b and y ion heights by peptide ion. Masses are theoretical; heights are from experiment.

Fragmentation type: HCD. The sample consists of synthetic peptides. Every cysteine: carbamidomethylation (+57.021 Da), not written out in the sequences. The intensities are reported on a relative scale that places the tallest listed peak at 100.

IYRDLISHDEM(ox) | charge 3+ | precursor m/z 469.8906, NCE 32
* 166.053|25 y1
* 274.645|17 b4^2+
* 277.155|2 b2
* 295.096|3 y2
* 331.187|3 b5^2+
* 410.123|8 y3
* 433.256|4 b3
* 499.775|4 b8^2+
* 547.182|9 y4
* 548.283|74 b4
* 557.288|44 b9^2+
* 566.259|9 y9^2+
* 621.809|19 b10^2+
* 634.214|40 y5
* 647.790|49 y10^2+
* 661.367|100 b5
* 747.298|8 y6
* 774.451|16 b6
* 861.483|13 b7

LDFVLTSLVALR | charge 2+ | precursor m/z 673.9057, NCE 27
* 175.119|5 y1
* 229.118|16 b2
* 288.203|5 y2
* 359.240|14 y3
* 376.187|52 b3
* 436.782|1 y8^2+
* 458.309|16 y4
* 475.255|30 b4
* 559.850|2 y10^2+
* 571.393|13 y5
* 588.339|8 b5
* 658.425|37 y6
* 689.387|3 b6
* 759.472|85 y7
* 776.419|1 b7
* 872.556|100 y8
* 889.503|1 b8
* 971.625|24 y9
* 1118.693|10 y10
* 1233.720|4 y11

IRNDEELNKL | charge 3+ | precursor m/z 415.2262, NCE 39
* 132.102|6 y1
* 192.621|1 b3^2+
* 250.135|8 b4^2+
* 260.197|38 y2
* 270.192|23 b2
* 374.240|22 y3
* 384.235|22 b3
* 487.324|6 y4
* 499.262|100 b4
* 616.366|2 y5
* 628.305|23 b5
* 757.348|9 b6

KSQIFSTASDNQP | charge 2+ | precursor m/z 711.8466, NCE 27
* 116.071|75 y1
* 216.134|4 b2
* 244.129|5 y2
* 344.193|10 b3
* 358.172|2 y3
* 432.235|3 b8^2+
* 457.277|41 b4
* 473.199|1 y4
* 475.751|3 b9^2+
* 533.264|5 b10^2+
* 560.231|3 y5
* 590.286|28 b11^2+
* 604.345|47 b5
* 631.268|2 y6
* 654.315|100 b12^2+
* 691.377|17 b6
* 792.425|17 b7
* 819.348|2 y8
* 863.462|35 b8
* 950.494|18 b9
* 966.416|2 y9
* 1065.521|30 b10
* 1179.564|25 b11
* 1307.623|39 b12

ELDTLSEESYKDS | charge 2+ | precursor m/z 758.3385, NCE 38
* 106.050|6 y1
* 221.077|7 y2
* 243.134|30 b2
* 349.172|100 y3
* 358.161|14 b3
* 459.209|18 b4
* 512.235|25 y4
* 599.267|23 y5
* 728.310|13 y6
* 857.352|9 y7
* 944.384|27 y8
* 1057.468|8 y9
* 1158.516|4 y10
* 1273.543|5 y11

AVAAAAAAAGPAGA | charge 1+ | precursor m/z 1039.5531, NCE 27
* 242.150|3 b3
* 313.187|10 b4
* 315.166|24 y4
* 372.188|26 y5
* 384.224|28 b5
* 443.225|18 y6
* 455.261|55 b6
* 514.262|23 y7
* 526.298|98 b7
* 585.299|13 y8
* 597.336|100 b8
* 656.336|5 y9
* 668.373|42 b9
* 725.394|26 b10
* 727.373|3 y10
* 798.410|3 y11
* 822.447|3 b11
* 893.484|3 b12
* 950.505|3 b13

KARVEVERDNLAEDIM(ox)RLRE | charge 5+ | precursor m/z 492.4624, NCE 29
* 148.060|62 y1
* 417.246|100 y3
* 474.750|25 y7^2+
* 539.271|50 y8^2+
* 542.613|25 b14^3+
* 574.790|50 y9^2+
* 599.320|25 b10^2+
* 625.651|12 y15^3+

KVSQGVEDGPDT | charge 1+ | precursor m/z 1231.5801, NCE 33
* 228.171|2 b2
* 315.203|4 b3
* 332.145|18 y3
* 389.167|11 y4
* 443.261|12 b4
* 500.283|9 b5
* 504.194|7 y5
* 599.351|37 b6
* 633.236|13 y6
* 728.394|32 b7
* 732.305|2 y7
* 789.326|7 y8
* 843.421|100 b8
* 900.442|12 b9
* 917.385|6 y9
* 997.495|1 b10
* 1004.417|9 y10
* 1103.485|1 y11
* 1112.522|24 b11

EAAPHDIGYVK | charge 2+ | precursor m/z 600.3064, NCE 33
* 147.113|57 y1
* 201.087|47 b2
* 246.181|24 y2
* 272.124|6 b3
* 409.245|5 y3
* 416.222|70 y7^2+
* 464.748|100 y8^2+
* 466.266|19 y4
* 500.267|14 y9^2+
* 506.236|3 b5
* 535.785|4 y10^2+
* 579.350|26 y5
* 621.263|12 b6
* 694.377|45 y6
* 734.347|7 b7
* 791.368|16 b8
* 831.436|38 y7
* 928.489|54 y8
* 954.432|16 b9
* 999.526|7 y9
* 1053.500|3 b10
* 1070.563|3 y10

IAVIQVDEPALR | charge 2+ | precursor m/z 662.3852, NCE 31
* 175.119|7 y1
* 185.128|79 b2
* 284.197|94 b3
* 397.281|16 b4
* 456.293|36 y4
* 464.248|9 y8^2+
* 520.790|13 y9^2+
* 525.340|9 b5
* 585.336|32 y5
* 624.408|3 b6
* 700.362|66 y6
* 799.431|83 y7
* 927.489|100 y8
* 1040.573|44 y9
* 1139.642|11 y10
* 1210.679|8 y11

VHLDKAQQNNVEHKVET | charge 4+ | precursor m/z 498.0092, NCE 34
* 120.066|56 y1
* 237.135|100 b2
* 238.639|1 y4^2+
* 307.169|11 y5^2+
* 332.692|2 b6^2+
* 348.177|3 y3
* 350.219|15 b3
* 371.690|3 y6^2+
* 383.532|2 b10^3+
* 396.722|2 b7^2+
* 421.224|4 y7^2+
* 460.751|4 b8^2+
* 465.246|8 b4
* 466.232|3 y12^3+
* 476.271|30 y4
* 478.246|4 y8^2+
* 505.255|2 b13^3+
* 508.930|4 y13^3+
* 517.773|13 b9^2+
* 535.267|3 y9^2+
* 547.953|15 b14^3+
* 574.794|21 b10^2+
* 580.976|2 b15^3+
* 584.967|8 y15^3+
* 593.341|5 b5
* 599.297|2 y10^2+
* 613.330|26 y5
* 623.990|2 b16^3+
* 624.328|7 b11^2+
* 630.654|4 y16^3+
* 663.326|1 y11^2+
* 664.378|1 b6
* 688.849|1 b12^2+
* 698.844|4 y12^2+
* 742.373|12 y6
* 757.379|2 b13^2+
* 762.892|1 y13^2+
* 792.436|2 b7
* 820.405|2 y14^2+
* 821.426|3 b14^2+
* 841.441|2 y7